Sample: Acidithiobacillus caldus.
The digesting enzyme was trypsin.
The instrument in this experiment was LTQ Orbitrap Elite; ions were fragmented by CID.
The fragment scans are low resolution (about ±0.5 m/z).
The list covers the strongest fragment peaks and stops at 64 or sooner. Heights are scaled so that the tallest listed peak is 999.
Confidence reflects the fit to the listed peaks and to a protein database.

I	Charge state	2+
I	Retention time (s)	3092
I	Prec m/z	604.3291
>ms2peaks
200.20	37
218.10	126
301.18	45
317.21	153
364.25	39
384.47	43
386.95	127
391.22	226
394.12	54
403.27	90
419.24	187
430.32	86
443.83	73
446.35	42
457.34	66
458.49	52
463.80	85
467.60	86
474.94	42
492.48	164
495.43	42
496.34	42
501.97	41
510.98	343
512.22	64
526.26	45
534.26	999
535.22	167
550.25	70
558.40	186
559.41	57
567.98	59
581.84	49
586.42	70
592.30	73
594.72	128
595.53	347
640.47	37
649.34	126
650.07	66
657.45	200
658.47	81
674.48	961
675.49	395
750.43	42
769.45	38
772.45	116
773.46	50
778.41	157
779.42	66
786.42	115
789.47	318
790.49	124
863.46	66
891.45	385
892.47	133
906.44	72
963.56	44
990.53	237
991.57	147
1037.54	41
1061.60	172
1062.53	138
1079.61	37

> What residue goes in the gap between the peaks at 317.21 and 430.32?
The match is leucine or isoleucine (L/I): gap 113.11, residue mass 113.08.

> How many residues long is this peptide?
It has 11 residues.

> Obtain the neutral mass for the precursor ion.
Mass (neutral) 1206.644 Da, computed as (m/z − 1.00728) × 2.

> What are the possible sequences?
(pyro)-QLGHDPFIVAK
Confidence: 99%

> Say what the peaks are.
200.20 (y2-H2O); 218.10 (y2); 317.21 (y3); 391.22 (a4); 419.24 (b4); 430.32 (y4); 463.80 (y8(2+)); 492.48 (y9(2+)); 534.26 (b5); 535.22 (b5+i); 595.53 (parent-H2O(2+)); 657.45 (y6-NH3); 658.47 (y6-NH3+i); 674.48 (y6); 675.49 (y6+i); 750.43 (a7); 772.45 (y7-NH3); 773.46 (y7-NH3+i); 778.41 (b7); 779.42 (b7+i); 789.47 (y7); 790.49 (y7+i); 863.46 (a8); 891.45 (b8); 892.47 (b8+i); 990.53 (b9); 991.57 (b9+i); 1061.60 (b10); 1062.53 (b10+i); 1079.61 (y10-NH3)

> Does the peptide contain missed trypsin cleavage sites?
None present.

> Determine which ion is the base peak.
The peak at m/z 534.26 is the ion b5, which here means the first 5 residues (QLGHD), charge 1+.